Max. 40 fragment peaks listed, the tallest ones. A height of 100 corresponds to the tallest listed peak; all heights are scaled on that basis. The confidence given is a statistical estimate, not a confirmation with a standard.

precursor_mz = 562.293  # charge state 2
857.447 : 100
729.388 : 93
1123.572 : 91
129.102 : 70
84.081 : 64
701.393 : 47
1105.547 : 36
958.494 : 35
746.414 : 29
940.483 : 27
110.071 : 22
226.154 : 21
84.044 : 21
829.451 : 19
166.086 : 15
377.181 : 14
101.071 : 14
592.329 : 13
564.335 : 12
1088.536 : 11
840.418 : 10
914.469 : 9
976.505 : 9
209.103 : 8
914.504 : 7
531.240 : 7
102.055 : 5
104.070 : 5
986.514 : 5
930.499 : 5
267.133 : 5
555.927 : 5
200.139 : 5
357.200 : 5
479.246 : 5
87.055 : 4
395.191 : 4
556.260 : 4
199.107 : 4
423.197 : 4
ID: HARNIHQTF
Certainty: 0.99
Alternatives: none found
Monoisotopic mass: 1122.5683 Da
Intensity explained: 66%
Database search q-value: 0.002
Organism: Homo sapiens
Neutral mass: 1122.571 Da
Ion assignments: y1 166.086 | y2 267.133 | y3 395.191 | y8 986.514 | b2 209.103 | b4 479.246 | b5 592.329 | b6 729.388 | b7 857.447 | b8 958.494 | y3-H2O 377.181 | b7-NH3 840.418 | b8-H2O 940.483 | a5 564.335 | a6 701.393 | a7 829.451 | a8 930.499 | prec 1123.572 | imm(Q-NH3) 84.044 | imm(N) 87.055 | imm(Q) 101.071 | imm(H) 110.071

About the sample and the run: Species in the dataset: Homo sapiens and Human immunodeficiency virus 1. Sample details: strain: CD4.221-C*12:02; material: B lymphoblastoid cells; treatment: HIV-1 NL4-3 infection; genotype: virus wild type; time: 3 days post infection; extract: HLA class I peptides (W6/32 immunoprecipitation); fraction: odd fraction pool. Measurement was carried out with no protease digestion. MS used: Q Exactive HF.